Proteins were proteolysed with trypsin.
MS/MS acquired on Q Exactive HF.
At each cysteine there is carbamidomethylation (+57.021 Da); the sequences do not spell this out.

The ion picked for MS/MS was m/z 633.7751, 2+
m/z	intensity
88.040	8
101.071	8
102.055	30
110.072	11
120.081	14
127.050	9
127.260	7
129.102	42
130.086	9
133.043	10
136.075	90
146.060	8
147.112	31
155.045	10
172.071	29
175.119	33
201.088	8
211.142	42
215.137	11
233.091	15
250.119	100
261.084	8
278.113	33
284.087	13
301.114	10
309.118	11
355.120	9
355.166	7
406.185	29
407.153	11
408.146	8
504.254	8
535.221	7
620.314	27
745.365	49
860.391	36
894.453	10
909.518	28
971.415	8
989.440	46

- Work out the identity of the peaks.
  88.04 is imm. D; 102.06 is imm. E; 133.04 is imm. C(cam); 136.08 is imm. Y; 175.12 is y(1); 201.09 is int(EA); 211.14 is int(LP); 250.12 is a(2); 261.08 is b(2)-17; 278.11 is b(2); 406.19 is y(3); 407.15 is b(3); 535.22 is y(4); 745.37 is y(6); 860.39 is y(7); 971.42 is y(8)-18; 989.44 is y(8)

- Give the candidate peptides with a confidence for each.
  NYEDLPEACR [98%]

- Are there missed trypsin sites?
  No missed sites.

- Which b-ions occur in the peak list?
  b2 and b3.